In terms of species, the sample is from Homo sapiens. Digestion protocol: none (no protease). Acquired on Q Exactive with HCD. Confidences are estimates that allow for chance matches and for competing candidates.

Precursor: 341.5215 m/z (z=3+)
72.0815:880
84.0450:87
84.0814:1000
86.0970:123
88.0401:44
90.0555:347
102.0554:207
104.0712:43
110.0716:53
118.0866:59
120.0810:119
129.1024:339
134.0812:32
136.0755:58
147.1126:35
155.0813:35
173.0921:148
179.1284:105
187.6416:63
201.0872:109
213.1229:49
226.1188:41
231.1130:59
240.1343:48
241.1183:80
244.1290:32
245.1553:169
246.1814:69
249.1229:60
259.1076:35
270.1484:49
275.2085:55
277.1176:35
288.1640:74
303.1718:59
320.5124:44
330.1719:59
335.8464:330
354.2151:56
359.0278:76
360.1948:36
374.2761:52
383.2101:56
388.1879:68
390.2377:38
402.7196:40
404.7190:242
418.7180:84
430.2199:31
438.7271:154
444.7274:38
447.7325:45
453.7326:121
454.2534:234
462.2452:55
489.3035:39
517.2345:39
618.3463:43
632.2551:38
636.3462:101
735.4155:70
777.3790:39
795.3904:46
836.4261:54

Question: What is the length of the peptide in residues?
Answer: Number of residues: 8.

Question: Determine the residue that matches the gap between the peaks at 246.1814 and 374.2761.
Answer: Peak-to-peak difference 128.0947; matches lysine (K), residue mass 128.0950.

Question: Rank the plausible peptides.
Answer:
  KEFEDKKV	0.99

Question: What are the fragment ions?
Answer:
mz,ion
72.0815,immonium V
84.0450,immonium E-H2O
84.0814,immonium K-NH3
88.0401,immonium D
102.0554,immonium E
118.0866,y1+
120.0810,immonium F
179.1284,y3-NH3++
187.6416,y3++
240.1343,b2-H2O+
241.1183,b2-NH3+
245.1553,y4++
246.1814,y2+
335.8464,prec-NH3+++
374.2761,y3+
383.2101,y6++
388.1879,b3-NH3+
438.7271,y7-H2O++
444.7274,b7-NH3++
447.7325,y7++
489.3035,y4+
517.2345,b4-NH3+
618.3463,y5+
632.2551,b5-NH3+
777.3790,b6+

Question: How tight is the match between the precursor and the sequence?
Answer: m/z (calc) = 341.5221; error = -1.7 ppm.

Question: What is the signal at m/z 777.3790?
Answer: m/z 777.3790 is assigned as b6+, that is, the first 6 residues (KEFEDK), charge 1+.

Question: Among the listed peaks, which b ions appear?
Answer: b6.